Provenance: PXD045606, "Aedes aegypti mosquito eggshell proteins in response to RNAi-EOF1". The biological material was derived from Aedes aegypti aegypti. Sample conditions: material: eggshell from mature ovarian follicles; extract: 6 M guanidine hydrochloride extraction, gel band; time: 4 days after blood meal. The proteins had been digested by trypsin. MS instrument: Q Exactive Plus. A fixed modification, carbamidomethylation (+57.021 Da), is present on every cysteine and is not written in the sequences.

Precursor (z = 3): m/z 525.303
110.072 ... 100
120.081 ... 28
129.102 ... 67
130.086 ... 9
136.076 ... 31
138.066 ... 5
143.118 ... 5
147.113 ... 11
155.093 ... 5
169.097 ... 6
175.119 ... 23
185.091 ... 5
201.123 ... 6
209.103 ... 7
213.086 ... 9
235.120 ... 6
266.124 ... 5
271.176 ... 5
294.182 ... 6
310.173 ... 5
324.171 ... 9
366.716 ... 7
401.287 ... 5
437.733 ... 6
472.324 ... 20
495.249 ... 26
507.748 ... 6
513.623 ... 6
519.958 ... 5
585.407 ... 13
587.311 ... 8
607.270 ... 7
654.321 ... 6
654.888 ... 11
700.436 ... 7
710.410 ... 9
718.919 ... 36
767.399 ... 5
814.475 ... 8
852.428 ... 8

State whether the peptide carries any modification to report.
No, nothing to report.

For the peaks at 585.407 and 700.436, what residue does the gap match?
The match is aspartate (D): gap 115.029, residue mass 115.027.

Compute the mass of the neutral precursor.
A neutral mass of 1572.887 Da follows from (m/z − 1.00728) × 3.

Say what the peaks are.
m/z 110.072: H immonium
m/z 718.919: y12++
m/z 495.249: b8++
m/z 175.119: y1+
m/z 472.324: y4+
m/z 585.407: y5+
m/z 654.888: y11++
m/z 710.410: y12-NH3++
m/z 324.171: b5++
m/z 814.475: y7+
m/z 587.311: b10++
m/z 700.436: y6+
m/z 437.733: b7++
m/z 266.124: b2+
m/z 271.176: y2-NH3+
m/z 401.287: y3+

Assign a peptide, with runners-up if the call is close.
{"HQRPQLNDIALLR": "firm, 99%"}

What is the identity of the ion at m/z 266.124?
The m/z 266.124 peak is b2+, meaning the first 2 residues (HQ), charge 1+.

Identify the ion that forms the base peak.
Peak at m/z 110.072, assigned H immonium: the immonium ion of histidine.

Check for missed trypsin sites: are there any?
No site was missed.